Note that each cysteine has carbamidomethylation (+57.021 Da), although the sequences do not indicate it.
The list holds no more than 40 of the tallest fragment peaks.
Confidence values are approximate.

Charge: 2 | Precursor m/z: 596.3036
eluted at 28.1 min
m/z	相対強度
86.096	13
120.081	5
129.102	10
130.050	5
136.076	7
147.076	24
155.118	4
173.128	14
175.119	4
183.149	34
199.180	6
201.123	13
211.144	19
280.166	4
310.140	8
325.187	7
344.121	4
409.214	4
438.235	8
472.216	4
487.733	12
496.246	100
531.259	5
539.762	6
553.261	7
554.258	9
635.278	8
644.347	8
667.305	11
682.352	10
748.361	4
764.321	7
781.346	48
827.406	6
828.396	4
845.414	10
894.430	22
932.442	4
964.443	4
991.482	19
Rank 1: LSPLNNDKYQ 0.99
Modifications: none; Molecular formula: C52H82N14O18; Calculated monoisotopic mass: 1190.5932 Da; Share of listed intensity explained: 83%; Bond coverage: 9 of 9; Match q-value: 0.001; Cleavage: one end was not made by the enzyme; Order not fixed by the main ion series: none
What each peak is: 496.246 = y8²⁺; 781.346 = y6; 183.149 = int PL-CO; 147.076 = y1; 894.430 = y7; 991.482 = y8; 211.144 = int PL; 173.128 = a2; 201.123 = b2; 86.096 = Imm-L/I; 487.733 = y8-NH3²⁺; 667.305 = y5; 682.352 = int PLNNDK; 554.258 = int PLNND; 310.140 = y2; 438.235 = y3; 325.187 = int PLN; 553.261 = y4; 136.076 = Imm-Y; 764.321 = y6-NH3; 539.762 = y9²⁺; 130.050 = y1-NH3; 472.216 = int NNDK; 344.121 = int NND; 280.166 = b3-H2O

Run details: This one is from Prevotella intermedia ATCC 25611 = DSM 20706. Conditions of this sample: strain: ATCC 25611. Peptides were generated by digestion with trypsin. These spectra were measured on Orbitrap Fusion Lumos.